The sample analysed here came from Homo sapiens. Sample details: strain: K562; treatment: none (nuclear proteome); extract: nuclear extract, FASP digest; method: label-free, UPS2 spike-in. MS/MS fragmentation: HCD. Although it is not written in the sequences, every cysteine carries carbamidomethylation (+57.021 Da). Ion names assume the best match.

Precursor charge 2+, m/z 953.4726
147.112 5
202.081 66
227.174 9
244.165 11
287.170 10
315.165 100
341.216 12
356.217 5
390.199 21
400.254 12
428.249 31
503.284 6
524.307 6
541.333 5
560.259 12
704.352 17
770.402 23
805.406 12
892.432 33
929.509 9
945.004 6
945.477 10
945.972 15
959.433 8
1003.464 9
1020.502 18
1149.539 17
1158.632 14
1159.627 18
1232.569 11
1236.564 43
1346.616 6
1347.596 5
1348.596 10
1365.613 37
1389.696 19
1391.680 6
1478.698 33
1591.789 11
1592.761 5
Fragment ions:
- 147.112: y1
- 202.081: b2
- 227.174: internal LL
- 287.170: a3
- 315.165: b3
- 341.216: internal NLL
- 356.217: internal LLE
- 390.199: y3
- 400.254: a4
- 428.249: b4
- 503.284: y4
- 524.307: b5-NH3
- 541.333: b5
- 704.352: y6
- 805.406: y7
- 892.432: y8
- 1003.464: y9-NH3
- 1020.502: y9
- 1149.539: y10
- 1236.564: y11
- 1347.596: y12-H2O
- 1348.596: y12-NH3
- 1365.613: y12
- 1478.698: y13
- 1591.789: y14
Hits:
1) SNLLLESEQSTSNLNEK (firm)
Precursor mass error: -1.1 ppm | Protein: Double-strand-break repair protein rad21 homolog (RAD21, O60216) | Residues: 189-205 | Taxon: Homo sapiens | Observed mass: 1904.931 Da